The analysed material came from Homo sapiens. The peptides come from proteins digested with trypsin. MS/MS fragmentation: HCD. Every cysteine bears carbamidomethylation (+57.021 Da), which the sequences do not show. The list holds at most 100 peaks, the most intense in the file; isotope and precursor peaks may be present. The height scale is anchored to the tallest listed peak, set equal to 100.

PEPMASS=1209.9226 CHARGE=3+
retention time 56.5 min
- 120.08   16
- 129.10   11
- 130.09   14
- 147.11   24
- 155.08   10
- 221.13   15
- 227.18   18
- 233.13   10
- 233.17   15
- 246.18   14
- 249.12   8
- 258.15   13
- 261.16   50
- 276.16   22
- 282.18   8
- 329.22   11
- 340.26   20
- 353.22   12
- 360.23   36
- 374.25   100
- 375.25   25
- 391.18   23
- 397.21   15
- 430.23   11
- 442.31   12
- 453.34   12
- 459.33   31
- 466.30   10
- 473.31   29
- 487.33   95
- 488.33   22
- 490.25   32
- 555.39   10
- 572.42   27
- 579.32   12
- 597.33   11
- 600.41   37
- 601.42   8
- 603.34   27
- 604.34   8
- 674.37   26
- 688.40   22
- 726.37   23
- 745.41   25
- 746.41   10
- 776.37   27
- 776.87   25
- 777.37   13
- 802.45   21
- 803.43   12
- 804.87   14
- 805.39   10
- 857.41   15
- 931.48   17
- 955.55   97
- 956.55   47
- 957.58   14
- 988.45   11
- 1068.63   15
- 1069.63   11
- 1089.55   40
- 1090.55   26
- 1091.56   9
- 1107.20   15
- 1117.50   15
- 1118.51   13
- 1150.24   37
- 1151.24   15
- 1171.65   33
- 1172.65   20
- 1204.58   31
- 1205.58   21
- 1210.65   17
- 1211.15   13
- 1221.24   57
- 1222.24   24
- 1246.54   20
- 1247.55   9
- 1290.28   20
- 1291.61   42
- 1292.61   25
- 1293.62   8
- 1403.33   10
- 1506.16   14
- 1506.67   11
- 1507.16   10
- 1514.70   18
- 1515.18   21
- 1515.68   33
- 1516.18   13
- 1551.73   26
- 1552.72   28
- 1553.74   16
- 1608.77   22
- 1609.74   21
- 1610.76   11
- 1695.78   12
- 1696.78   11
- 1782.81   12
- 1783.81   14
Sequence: FLLLLPGLETVEMMEESSGPYSDGTENSQLNVK
Probability correct: 99%
Elemental formula: C158H251N37O56S2 | Precursor error: +2.4 ppm | Neutral mass: 3626.746 Da | Stretches of unproven order: F1-L2, P6-E16, P20-Y21, G24-T25, S28-Q29
Marked peaks: b3 (374.25); b4 (487.33); b2 (261.16); y12 (1291.61); y10 (1089.55); b5 (600.41); y3 (360.23); y11 (1204.58); a4 (459.33); y4 (473.31); y14 isotope (1552.72); a5 (572.42); y14^2 (776.37); y10 isotope (1090.55); y14 (1551.73); y14^2 isotope (776.87); b3 isotope (375.25); y12 isotope (1292.61); y1 (147.11); b4 isotope (488.33); y6 (688.40); y15 (1608.77); y7 (802.45); y11 isotope (1205.58); internal LLL (340.26); y28^2 (1514.70); internal LL (227.18); y8 (931.48); immonium F (120.08); internal PGLE (397.21); a2 (233.17); y15^2 (804.87); y28-NH3^2 (1506.16); y2 (246.18); y17 isotope (1783.81); y1-NH3 (130.09); y14^2 2nd isotope (777.37); internal LLLL (453.34); y16 (1695.78); y17 (1782.81); y1-H2O (129.10); y28-NH3^2 isotope (1506.67); y16 isotope (1696.78); internal PGLETV (597.33); internal PG (155.08); y10 2nd isotope (1091.56); y12 2nd isotope (1293.62)